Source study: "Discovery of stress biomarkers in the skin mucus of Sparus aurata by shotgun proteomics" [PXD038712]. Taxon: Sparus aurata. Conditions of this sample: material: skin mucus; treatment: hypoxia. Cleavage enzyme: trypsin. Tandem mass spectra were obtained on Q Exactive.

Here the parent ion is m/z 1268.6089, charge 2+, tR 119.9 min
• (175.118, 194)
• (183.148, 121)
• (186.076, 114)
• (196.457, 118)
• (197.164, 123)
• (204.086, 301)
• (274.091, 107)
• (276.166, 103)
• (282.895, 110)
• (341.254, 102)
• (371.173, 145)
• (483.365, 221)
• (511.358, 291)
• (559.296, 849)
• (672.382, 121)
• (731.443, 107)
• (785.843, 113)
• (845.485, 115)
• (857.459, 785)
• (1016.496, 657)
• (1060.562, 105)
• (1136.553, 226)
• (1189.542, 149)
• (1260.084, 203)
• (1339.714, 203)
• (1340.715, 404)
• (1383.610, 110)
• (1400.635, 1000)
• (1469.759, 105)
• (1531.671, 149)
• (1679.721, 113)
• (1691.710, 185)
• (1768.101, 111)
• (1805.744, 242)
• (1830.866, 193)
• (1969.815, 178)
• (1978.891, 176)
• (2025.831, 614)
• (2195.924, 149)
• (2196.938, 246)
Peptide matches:
  KIVGIGYNC(cam)MPNGC(cam)DGQLPWTR (confidence 90%)
Mods: carbamidomethylation on C9 and carbamidomethylation on C14 | Calculated monoisotopic mass: 2535.1821 Da | Precursor error: +8.3 ppm | Intensity explained: 65% | Cleavages seen: 12 of 21 | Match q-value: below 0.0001 | Neutral mass: 2535.203 Da
Assignments:
mz,ion
175.118,y1
276.166,y2
341.254,b3
483.365,a5
511.358,b5
559.296,y4
672.382,y5
731.443,b7
845.485,b8
857.459,y7
1136.553,b10
1189.542,y10
1260.084,p-NH3(2+)
1383.610,y12-NH3
1400.635,y12
1531.671,y13
1679.721,b15
1691.710,y14
1805.744,y15
2025.831,y17
2195.924,y19
2196.938,y19 M+1